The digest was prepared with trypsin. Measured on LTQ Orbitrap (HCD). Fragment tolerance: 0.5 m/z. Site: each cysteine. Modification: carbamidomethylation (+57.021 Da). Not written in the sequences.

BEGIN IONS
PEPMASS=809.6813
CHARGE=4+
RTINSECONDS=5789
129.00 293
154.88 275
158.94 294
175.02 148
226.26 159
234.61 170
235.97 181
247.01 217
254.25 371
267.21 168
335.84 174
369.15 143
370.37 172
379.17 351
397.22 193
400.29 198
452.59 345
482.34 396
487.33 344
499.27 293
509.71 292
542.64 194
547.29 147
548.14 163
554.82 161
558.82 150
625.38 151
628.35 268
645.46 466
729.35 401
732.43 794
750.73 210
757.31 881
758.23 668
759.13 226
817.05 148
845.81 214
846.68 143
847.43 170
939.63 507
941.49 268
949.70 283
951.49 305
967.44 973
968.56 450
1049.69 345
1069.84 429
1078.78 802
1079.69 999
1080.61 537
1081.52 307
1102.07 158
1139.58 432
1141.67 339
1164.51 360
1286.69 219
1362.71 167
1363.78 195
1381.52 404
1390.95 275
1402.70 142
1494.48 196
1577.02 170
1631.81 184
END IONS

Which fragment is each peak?
175.02 = y1 | 482.34 = y4 | 645.46 = y5 | 732.43 = y6 | 1139.58 = y9 | 1631.81 = y13 | 1078.78 = y19++ | 400.29 = b4 | 499.27 = b5 | 628.35 = b6 | 379.17 = b7++ | 967.44 = b9 | 1390.95 = b14 | 1363.78 = y11-NH3 | 757.31 = b7 or y20+++ | 968.56 = b9 iso1

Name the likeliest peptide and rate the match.
ERGGVEEPLLPGVGLTHNQLFFLSYAHVR (0.99)

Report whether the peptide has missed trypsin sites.
1 (after R2).

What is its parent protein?
Phosphate-regulating neutral endopeptidase PHEX isoform X1 (phex, A0AC58IPQ3), residues 660 to 688.

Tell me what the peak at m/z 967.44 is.
m/z 967.44 is due to b9, that is, the first 9 residues (ERGGVEEPL), charge 1+.

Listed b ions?
b4, b5, b6, b7, b9 and b14.